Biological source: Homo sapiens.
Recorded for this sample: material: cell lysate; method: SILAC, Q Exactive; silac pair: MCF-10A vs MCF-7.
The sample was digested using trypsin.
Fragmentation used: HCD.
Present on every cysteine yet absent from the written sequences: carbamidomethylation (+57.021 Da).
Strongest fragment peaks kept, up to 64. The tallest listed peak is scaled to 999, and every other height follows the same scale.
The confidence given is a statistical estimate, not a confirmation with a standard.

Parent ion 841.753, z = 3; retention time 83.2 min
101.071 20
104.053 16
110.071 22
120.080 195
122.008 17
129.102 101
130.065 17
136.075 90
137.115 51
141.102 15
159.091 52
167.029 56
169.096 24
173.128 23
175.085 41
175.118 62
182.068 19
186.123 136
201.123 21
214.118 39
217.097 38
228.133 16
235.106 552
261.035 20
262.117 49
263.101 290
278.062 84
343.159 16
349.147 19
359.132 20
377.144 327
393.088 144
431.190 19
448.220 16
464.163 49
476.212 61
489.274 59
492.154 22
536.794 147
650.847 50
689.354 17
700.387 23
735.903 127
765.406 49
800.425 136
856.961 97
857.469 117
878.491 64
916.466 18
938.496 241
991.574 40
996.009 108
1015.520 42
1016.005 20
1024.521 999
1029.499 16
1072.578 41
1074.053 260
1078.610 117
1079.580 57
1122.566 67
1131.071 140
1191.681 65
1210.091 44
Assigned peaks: {"1024.52": "y18(2+)", "235.11": "a2", "377.14": "b3", "263.10": "b2", "1074.05": "y19(2+)", "938.50": "y16(2+)", "120.08": "F immonium", "536.79": "y9(2+)", "1131.07": "y20(2+)", "800.43": "y14(2+)", "186.12": "int. NV-28", "735.90": "y13(2+)", "857.47": "y15(2+) M+1", "996.01": "y17(2+)", "856.96": "y15(2+)", "136.08": "Y immonium", "175.12": "y1", "476.21": "b4", "489.27": "y4", "650.85": "y11(2+)", "262.12": "int. FN", "1015.52": "y18-18(2+)", "1072.58": "y9", "214.12": "int. NV", "700.39": "y12(2+)", "173.13": "int. IS-28", "201.12": "int. IS", "359.13": "b3-18", "1016.01": "y18-17(2+)", "349.15": "a3", "689.35": "y6", "448.22": "a4", "228.13": "int. NL"}
Likeliest peptide: DFNVGDYIQ(deam)AVLDRNLAENISR
P(correct): 99%
Modifications: deamidation on Q9; Matched intensity: 77%; Bond coverage: 14 of 21; Taxon: Homo sapiens; Neutral mass: 2522.237 Da; Order taken from the database: D1-F2, L12-D13, R14-L16, A17-E18, N19-S21